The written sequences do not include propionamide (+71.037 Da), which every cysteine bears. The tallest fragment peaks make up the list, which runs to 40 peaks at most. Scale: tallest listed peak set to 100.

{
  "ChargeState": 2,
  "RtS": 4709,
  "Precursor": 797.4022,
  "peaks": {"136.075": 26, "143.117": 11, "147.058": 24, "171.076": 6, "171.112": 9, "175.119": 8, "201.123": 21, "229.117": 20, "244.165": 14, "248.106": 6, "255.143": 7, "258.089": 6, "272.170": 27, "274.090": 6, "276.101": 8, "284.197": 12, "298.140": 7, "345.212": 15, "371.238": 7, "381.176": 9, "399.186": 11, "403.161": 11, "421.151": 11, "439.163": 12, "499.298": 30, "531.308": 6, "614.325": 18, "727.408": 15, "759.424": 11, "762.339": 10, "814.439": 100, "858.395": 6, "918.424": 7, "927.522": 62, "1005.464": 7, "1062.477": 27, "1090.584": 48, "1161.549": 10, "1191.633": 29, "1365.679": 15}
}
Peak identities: 175.119 is y1 +R, 272.170 is y2 +P, 371.238 is y3 +V, 499.298 is y4 +Q, 614.325 is y5 +D, 727.408 is y6 +I, 814.439 is y7 +S, 927.522 is y8 +I, 1090.584 is y9 +Y, 1191.633 is y10 +T, 1365.679 is y11 +C, 229.117 is b2 +VE, 403.161 is b3 +C, 255.143 is y2-NH3, 762.339 is b6-H2O, 201.123 is a2, 248.106 is int CT-CO, 258.089 is int CT-H2O, 276.101 is int CT, 421.151 is int CTY-H2O, 439.163 is int CTY, 136.075 is immonium Y
Peptide call: VECTYISIDQVPR
Confidence in the match: 0.99
Theoretical neutral mass: 1592.7868 Da
Explained intensity: 72%
Protein: Secernin-1 (SCRN1, Q12765)
Location: 52-64
Order not shown by the fragments: V1-E2

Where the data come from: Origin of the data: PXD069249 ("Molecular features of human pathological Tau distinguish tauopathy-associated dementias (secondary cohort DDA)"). Source organism: Homo sapiens. Experimental condition: material: brain tissue, Brodmann area 39; extract: sarkosyl-insoluble fraction; clinical group: progressive supranuclear palsy. Enzymatic digestion was performed using trypsin. Instrument used: Q Exactive HF. Fragmentation used: HCD.